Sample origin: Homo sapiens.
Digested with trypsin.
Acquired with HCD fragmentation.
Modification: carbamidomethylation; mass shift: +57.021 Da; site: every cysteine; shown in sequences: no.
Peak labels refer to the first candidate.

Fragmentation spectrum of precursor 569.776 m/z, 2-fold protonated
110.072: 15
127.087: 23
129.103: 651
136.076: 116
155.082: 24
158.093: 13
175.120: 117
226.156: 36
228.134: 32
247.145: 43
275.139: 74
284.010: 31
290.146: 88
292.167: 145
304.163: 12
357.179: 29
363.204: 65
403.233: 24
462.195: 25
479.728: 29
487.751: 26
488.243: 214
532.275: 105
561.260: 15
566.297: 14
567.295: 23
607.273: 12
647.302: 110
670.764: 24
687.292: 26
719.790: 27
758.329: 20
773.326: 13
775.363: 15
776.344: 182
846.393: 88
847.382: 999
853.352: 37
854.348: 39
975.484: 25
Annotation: y1 175.120; y2 304.163; y3 403.233; y4 532.275; y5 647.302; y6 776.344; y7 847.382; y8 975.484; y8(2+) 488.243; b2 292.167; b3 363.204; b5 607.273; y1-NH3 158.093; y6-H2O 758.329; y8-NH3(2+) 479.728; b2-NH3 275.139; parent-NH3(2+) 561.260; immonium Y 136.076
Candidates, best first:
#1 YKAEDEVQ[Deamidated]R [confident]
Modifications: deamidation on Q8
Theoretical neutral mass: 1137.5302 Da
Matched intensity: 63%
Precursor neutral mass: 1137.537 Da
Residues whose order the peaks leave open: none